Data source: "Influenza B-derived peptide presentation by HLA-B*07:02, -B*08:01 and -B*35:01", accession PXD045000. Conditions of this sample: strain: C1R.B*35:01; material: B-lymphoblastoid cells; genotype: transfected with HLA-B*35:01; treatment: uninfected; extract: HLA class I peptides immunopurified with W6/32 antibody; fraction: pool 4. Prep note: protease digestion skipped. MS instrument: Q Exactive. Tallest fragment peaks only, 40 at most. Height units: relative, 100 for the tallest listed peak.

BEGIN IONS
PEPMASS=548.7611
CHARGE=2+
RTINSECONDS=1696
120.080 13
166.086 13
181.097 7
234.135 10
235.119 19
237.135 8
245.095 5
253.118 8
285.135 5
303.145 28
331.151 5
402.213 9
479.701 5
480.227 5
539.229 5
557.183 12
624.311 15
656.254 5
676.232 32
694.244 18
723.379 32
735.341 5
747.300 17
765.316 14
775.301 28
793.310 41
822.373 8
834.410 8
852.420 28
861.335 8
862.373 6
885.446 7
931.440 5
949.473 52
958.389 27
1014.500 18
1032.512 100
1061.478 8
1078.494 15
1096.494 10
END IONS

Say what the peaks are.
y8 = 949.47; y6 = 723.38; y7 = 852.42; y5 = 624.31; y1 = 166.09; F immonium = 120.08; y7-H2O = 834.41; y2 = 253.12; b2-CH4SO = 181.10; b2 = 245.10

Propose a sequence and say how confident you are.
M[+15.9949]PEVRQSSF
Estimated probability: 99%
Probable second peptide in the scan: HPNDDDVHF, 2+, precursor 548.23. Ions: b2 = 235.12; y2 = 303.15; y3 = 402.21; b6 = 694.24; b7 = 793.31; y7 = 861.34; y8 = 958.39